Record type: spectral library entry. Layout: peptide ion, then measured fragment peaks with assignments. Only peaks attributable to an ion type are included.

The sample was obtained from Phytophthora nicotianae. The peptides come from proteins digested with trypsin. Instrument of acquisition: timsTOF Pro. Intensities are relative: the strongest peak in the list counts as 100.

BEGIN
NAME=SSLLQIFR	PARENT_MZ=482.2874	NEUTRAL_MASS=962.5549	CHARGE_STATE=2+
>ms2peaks
#1 '435.2750' '10' y3
#2 '563.3350' '65' y4
#3 '676.4180' '100' y5
#4 '789.5100' '26' y6
#5 '876.5240' '26' y7
END
Est. probability: 99%

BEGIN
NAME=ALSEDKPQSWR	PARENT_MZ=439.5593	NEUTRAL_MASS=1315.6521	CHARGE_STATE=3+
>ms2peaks
#1 '226.1210' '2' int PQ
#2 '337.1720' '2' y5²⁺
#3 '448.2320' '6' y3
#4 '449.7270' '2' y7-H2O²⁺
#5 '576.2890' '8' y4
#6 '656.3240' '8' y5-NH3
#7 '673.3440' '100' y5
#8 '801.4400' '9' y6
#9 '899.4340' '2' y7-NH3
#10 '916.4630' '27' y7
#11 '1027.4890' '3' y8-H2O
#12 '1045.5070' '12' y8
#13 '1114.5400' '7' y9-H2O
#14 '1132.5439' '85' y9
#15 '1142.5341' '4' b10
#16 '1245.6240' '11' y10
END
Est. probability: 99%

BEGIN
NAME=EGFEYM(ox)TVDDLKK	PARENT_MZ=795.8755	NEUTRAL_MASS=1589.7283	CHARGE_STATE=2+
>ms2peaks
#1 '503.3190' '2' y4
#2 '608.2390' '2' b5-H2O
#3 '618.3490' '3' y5
#4 '626.2440' '2' b5
#5 '717.4250' '3' y6
#6 '818.4660' '7' y7
#7 '901.5060' '2' y8-CH4SO
#8 '965.5000' '5' y8
#9 '1128.5680' '5' y9
#10 '1203.4570' '1' b10
#11 '1257.6021' '3' y10
#12 '1404.6820' '5' y11
#13 '1461.6820' '2' y12
#14 '1590.7419' '100' parent
END
Est. probability: 99%

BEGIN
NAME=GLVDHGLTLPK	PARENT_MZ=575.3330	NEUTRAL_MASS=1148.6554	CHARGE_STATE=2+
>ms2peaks
#1 '244.1680' '6' y2
#2 '383.2360' '4' y7²⁺
#3 '385.2470' '2' int GLTL
#4 '494.2730' '3' a5
#5 '522.2750' '5' b5
#6 '566.3400' '6' parent-H2O²⁺
#7 '579.2920' '5' b6
#8 '628.4080' '15' y6
#9 '664.3790' '4' a7
#10 '692.3810' '7' b7
#11 '747.4560' '1' y7-H2O
#12 '765.4590' '10' y7
#13 '775.4130' '11' b8-H2O
#14 '793.4230' '15' b8
#15 '878.5150' '5' a9
#16 '880.4910' '22' y8
#17 '888.4950' '22' b9-H2O
#18 '906.5080' '25' b9
#19 '979.5640' '22' y9
#20 '1149.6680' '100' parent
END
Est. probability: 99%